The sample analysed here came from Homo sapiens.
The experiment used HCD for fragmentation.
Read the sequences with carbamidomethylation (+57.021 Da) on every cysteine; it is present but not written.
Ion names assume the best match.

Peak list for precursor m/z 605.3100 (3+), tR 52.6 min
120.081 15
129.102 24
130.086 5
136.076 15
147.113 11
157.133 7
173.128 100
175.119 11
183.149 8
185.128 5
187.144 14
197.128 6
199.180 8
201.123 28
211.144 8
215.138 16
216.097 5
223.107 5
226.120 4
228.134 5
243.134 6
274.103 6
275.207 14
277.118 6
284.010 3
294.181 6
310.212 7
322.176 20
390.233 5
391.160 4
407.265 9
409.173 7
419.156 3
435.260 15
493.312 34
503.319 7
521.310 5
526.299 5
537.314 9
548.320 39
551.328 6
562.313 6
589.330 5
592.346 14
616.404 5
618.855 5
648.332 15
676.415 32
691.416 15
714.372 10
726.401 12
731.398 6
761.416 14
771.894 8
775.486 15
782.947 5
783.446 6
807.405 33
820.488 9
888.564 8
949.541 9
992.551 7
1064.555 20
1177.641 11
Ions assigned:
147.113	y1
275.207	y2
390.233	y3
503.319	y4
616.404	y5
820.488	y7
949.541	y8
1064.555	y9
1177.641	y10
589.330	y10^2
714.372	y12^2
771.894	y13^2
807.405	y14^2
201.123	b2
129.102	y1-H2O
130.086	y1-NH3
173.128	a2
274.103	int. ADS
120.081	imm. F
136.076	imm. Y
Match: SLADSYLDEGFLLDKK, 0.99
Monoisotopic mass: 1812.9145 Da; Error: -3.5 ppm; Matched intensity: 43%; Backbone bonds with an ion: 12 of 15; Source protein: T-complex protein 1 subunit beta (CCT2, P78371); Protein positions: 208-223; Species: Homo sapiens; Order not fixed by the main ion series: S1-L2, S5-Y6, G10-F11